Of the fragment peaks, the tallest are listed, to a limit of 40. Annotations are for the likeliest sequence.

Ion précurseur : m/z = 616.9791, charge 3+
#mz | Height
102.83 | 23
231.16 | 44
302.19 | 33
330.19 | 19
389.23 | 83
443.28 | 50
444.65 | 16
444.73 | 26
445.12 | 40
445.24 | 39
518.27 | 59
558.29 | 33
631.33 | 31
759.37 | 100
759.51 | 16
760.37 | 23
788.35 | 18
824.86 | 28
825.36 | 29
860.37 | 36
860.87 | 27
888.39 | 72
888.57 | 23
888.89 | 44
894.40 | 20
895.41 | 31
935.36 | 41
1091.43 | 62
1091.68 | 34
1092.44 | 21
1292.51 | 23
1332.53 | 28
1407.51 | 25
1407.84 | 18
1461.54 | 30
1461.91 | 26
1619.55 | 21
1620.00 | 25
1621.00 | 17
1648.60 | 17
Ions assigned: 330.19 [z3], 443.28 [z4], 558.29 [z5], 788.35 [z7], 935.36 [z8], 1091.43 [z9], 1332.53 [z11], 445.12 [z11(3+)], 1461.54 [z12], 888.39 [z15(2+)], 231.16 [c2], 302.19 [c3], 389.23 [c4], 518.27 [c5], 631.33 [c6], 759.37 [c7], 1292.51 [c11], 1407.51 [c12], 1648.60 [c14], 825.36 [c14(2+)], 860.37 [c15(2+)]
Peptide candidates:
- GRASELQRM[Oxidation]ETDLQAK - 99%
PTMs: oxidation on M9 | Molecular formula: C74H129N25O28S | Monoisotopic mass: 1847.9160 Da | Precursor mass error: -0.3 ppm | Share of listed intensity explained: 65% | Cleavages seen: 14 of 15 | Source protein: Chaperone protein Skp (skp, P0AEU9) | Observed mass: 1847.915 Da | Order not shown by the fragments: E10-T11

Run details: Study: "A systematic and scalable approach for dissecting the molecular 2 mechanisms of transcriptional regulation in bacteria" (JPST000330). organism=Escherichia coli. The enzyme used for digestion was trypsin. Spectra were recorded on LTQ Orbitrap Elite using ETD fragmentation. Low-resolution MS/MS; allow 0.5 m/z on fragment masses.